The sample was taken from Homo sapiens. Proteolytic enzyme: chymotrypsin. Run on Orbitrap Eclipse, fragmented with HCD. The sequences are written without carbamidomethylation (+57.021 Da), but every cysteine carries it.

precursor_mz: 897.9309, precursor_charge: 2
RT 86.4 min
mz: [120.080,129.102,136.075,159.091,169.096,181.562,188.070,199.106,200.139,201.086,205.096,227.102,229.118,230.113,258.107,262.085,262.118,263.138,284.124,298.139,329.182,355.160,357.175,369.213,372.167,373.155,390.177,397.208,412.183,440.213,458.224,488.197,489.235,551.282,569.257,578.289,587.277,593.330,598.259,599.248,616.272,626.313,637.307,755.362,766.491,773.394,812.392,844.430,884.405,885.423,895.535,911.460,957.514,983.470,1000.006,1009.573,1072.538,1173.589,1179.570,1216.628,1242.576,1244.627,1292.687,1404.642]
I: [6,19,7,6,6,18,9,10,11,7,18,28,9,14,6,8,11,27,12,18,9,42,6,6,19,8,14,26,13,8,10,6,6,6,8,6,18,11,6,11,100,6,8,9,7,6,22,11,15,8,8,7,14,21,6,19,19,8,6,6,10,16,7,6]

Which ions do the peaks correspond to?
- y1+ +W, 205.096
- y2+ +G, 262.118
- y3+ +Q, 390.177
- y5+ +PE, 616.272
- y7+ +PV, 812.392
- y8+ +V, 911.460
- b3+ +TGA, 230.113
- b4+ +V, 329.182
- b5+ +E, 458.224
- b8+ +EPA, 755.362
- b9+ +E, 884.405
- b10+ +V, 983.470
- b12+ +PV, 1179.570
- y3-H2O+, 372.167
- y3-NH3+, 373.155
- y5-H2O+, 598.259
- y5-NH3+, 599.248
- b5-H2O+, 440.213
- b6-H2O+, 569.257
- EPA internal, 298.139
- PEQ internal, 355.160
- GAVE internal, 357.175
- PAEV internal, 397.208
- PEQG internal, 412.183
- PVPEQ internal, 551.282
- PAEVPV internal, 593.330
- Imm-W, 159.091

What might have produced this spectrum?
* TGAVEEPAEVPVPEQGW 0.99

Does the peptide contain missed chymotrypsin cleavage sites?
No missed sites.

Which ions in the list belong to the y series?
y1, y2, y3, y5, y7 and y8.